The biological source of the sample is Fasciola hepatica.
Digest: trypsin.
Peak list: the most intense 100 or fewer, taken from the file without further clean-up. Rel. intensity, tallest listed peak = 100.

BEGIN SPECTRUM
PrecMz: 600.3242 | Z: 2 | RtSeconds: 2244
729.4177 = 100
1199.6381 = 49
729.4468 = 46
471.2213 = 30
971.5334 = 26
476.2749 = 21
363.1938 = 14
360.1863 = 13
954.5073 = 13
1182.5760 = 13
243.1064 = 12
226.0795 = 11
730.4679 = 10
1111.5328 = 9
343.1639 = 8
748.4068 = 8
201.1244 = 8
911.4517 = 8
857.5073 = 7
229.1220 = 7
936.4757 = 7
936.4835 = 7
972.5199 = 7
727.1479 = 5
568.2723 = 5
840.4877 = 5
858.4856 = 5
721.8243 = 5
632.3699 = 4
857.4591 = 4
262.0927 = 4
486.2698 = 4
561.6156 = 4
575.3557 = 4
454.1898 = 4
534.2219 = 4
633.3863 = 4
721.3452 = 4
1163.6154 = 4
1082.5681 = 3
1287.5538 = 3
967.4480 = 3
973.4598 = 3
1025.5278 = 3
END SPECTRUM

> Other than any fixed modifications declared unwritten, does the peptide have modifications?
No modification to report.

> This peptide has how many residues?
Length: 11 residues.

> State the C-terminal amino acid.
Arginine (R).

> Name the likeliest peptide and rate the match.
VENQPGVLTSR
How sure: 99%

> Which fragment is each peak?
a2 (201.1244) | b2 (229.1220) | b3 (343.1639) | y3 (363.1938) | b4-NH3 (454.1898) | b4 (471.2213) | y4 (476.2749) | y9(2+) (486.2698) | b5 (568.2723) | y5 (575.3557) | y6 (632.3699) | y7 (729.4177) | y9-NH3 (954.5073) | y9 (971.5334) | b10 (1025.5278) | y10-H2O (1082.5681) | precursor (1199.6381)

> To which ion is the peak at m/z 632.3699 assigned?
m/z 632.3699, ion y6, the last 6 residues (GVLTSR), charge 1+.